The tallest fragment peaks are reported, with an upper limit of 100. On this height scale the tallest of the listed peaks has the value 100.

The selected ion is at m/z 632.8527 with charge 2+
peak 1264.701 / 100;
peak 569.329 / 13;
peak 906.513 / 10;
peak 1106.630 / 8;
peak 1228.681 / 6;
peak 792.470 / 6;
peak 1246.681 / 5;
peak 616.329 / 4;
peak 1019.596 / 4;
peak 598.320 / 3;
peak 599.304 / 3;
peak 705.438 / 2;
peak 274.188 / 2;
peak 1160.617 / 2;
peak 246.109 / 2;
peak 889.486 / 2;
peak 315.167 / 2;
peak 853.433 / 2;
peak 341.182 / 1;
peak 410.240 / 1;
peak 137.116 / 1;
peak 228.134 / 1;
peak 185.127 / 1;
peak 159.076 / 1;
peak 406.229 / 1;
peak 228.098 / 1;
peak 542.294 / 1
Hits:
  SASLNSK(+8)PSSLR(+10) (confident, 99%)
Modified residues: a heavy SILAC label on K7 and a heavy SILAC label on R12
Precursor error: +0.5 ppm
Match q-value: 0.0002
Source protein: Inositol 1,4,5-triphosphate receptor associated 2 (IRAG2, Q12912)
Protein positions: 361-372
Organism: Homo sapiens
Measured neutral mass: 1263.691 Da
Order not fixed by the main ion series: S1-A2, P8-L11
Labelled peaks: y1 = 185.127, y5 = 569.329, y6 = 705.438, y7 = 792.470, y8 = 906.513, y9 = 1019.596, y10 = 1106.630, b2 = 159.076, b3 = 246.109, y8-NH3 = 889.486, b3-H2O = 228.098, b4-H2O = 341.182, parent = 1264.701, int SLN = 315.167

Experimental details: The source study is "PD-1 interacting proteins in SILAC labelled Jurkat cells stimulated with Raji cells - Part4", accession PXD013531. The sample comes from Homo sapiens. Recorded for this sample: strain: Jurkat T cells with heavy-labelled Raji B cells; material: PD-1-OST affinity-purified complexes from cell lysate; extract: Strep-Tactin affinity purification. Proteins were digested with trypsin. The mass spectrometer was Orbitrap Fusion Lumos. Fragment m/z values are singly charged equivalents where a charge could be assigned, and as recorded otherwise.